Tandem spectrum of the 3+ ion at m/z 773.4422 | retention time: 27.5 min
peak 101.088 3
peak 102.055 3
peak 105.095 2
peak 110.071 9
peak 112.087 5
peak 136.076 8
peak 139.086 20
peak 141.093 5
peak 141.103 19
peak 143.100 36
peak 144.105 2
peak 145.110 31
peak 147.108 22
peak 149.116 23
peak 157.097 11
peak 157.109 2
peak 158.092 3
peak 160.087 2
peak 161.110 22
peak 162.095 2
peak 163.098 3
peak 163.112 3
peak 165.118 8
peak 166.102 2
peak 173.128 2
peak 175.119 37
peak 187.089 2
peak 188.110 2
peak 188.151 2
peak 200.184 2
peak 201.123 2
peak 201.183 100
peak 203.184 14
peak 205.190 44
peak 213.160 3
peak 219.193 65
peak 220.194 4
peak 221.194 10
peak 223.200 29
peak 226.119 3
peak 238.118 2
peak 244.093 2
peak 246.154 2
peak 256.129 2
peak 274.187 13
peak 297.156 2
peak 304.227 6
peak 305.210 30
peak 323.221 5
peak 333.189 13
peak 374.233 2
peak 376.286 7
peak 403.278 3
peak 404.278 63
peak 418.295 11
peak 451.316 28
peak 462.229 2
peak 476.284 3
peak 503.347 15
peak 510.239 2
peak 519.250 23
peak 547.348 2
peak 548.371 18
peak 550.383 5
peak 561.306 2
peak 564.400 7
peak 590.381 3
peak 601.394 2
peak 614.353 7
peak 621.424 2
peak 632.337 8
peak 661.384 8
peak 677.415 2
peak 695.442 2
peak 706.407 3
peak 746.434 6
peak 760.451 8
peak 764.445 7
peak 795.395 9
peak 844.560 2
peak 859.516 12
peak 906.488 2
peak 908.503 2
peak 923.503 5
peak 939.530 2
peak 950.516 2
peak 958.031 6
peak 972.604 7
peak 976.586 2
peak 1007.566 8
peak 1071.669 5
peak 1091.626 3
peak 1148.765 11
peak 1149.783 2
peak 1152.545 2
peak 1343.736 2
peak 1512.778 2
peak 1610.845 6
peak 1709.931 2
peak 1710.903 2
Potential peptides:
1. (itraq8)-VVSSSIVDK(itraq8)YIGESAR (prob. 0.99)
Mods: an iTRAQ 8-plex tag on the N-terminus and an iTRAQ 8-plex tag on K9; Formula: C88[13C]14H172N26[15N]2O32; Mass error: -2.4 ppm; Intensity explained: 28%; Backbone bonds with an ion: 14 of 15; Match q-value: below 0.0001; Protein: 26S proteasome regulatory subunit 10B (A0A3Q1ETF2); Stretches of unproven order: I6-V7
What each peak is:
404.278,b1
175.119,y1
305.210,whole tag
519.250,y5
503.347,b2
333.189,y3
859.516,b6-H2O
795.395,y7
632.337,y6
136.076,Imm-Y
376.286,a1
614.353,y8++
764.445,b5
746.434,b5-H2O
958.031,y15++
112.087,Imm-R-NH3
1091.626,b8
158.092,y1-NH3
590.381,b3
102.055,Imm-E
246.154,y2
976.586,b7
462.229,y4
677.415,b4
908.503,y14++
157.109,y1-H2O
1710.903,y13-H2O

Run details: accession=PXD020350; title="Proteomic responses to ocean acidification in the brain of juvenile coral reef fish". Organism of origin: Acanthochromis polyacanthus. The study examines how elevated CO2 (short-term, long-term developmental and inter-generational exposure) affects the brain proteome of 5-week-old juvenile spiny damselfish whose parents were either behaviourally sensitive or tolerant to elevated CO2. Pools of three brains per treatment and parental phenotype were labelled with iTRAQ 8-plex, giving two experiments (two family lines) each mixing four CO2 treatments for two parental phenotypes. The sample: material: whole brain; time: juvenile, 5 weeks old; extract: protein, tryptic peptides, SCX fractionated; mixed channels: control and elevated CO2 (short-term, long-term, inter-generational) for sensitive and tolerant parental phenotypes. Proteolytic enzyme: trypsin. Instrument | Q Exactive HF.